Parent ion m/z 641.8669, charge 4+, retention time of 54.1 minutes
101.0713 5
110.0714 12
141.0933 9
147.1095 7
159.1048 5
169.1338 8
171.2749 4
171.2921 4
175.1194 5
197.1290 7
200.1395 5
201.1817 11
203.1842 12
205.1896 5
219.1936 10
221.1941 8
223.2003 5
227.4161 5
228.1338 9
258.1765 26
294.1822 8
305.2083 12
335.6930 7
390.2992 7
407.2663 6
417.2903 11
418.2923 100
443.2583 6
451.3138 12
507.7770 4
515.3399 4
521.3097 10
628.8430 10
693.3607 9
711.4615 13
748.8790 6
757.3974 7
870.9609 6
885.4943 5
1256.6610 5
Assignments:
mz,ion
451.3138,y1
885.4943,y4
443.2583,y4(2+)
507.7770,y5(2+)
1256.6610,y7
628.8430,y7(2+)
693.3607,y8(2+)
757.3974,y9(2+)
870.9609,y11(2+)
418.2923,b1
515.3399,b2
711.4615,b4
748.8790,y9-NH3(2+)
390.2992,a1
169.1338,internal-PV-CO
197.1290,internal-PV
200.1395,internal-LN-CO
228.1338,internal-LN
101.0713,Imm-Q
305.2083,intact tag
What it could be:
#1 [iTRAQ8plex]-LPPVLNLQELEEYRDK[iTRAQ8plex] (99%)
PTMs: an iTRAQ 8-plex tag on the N-terminus and an iTRAQ 8-plex tag on K16 | Precursor error: -3.4 ppm | Neutral mass: 2563.438 Da | Order taken from the database: P3-V4, N6-L7, L10-E11, Y13-D15

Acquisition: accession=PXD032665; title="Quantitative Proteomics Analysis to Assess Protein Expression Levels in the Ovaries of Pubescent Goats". The analysed material came from Capra hircus. Sample conditions: strain: Anhui white goat; material: ovary; itraq mix: prepubertal and pubertal ovaries. The peptides come from proteins digested with trypsin. Instrument used: Q Exactive HF.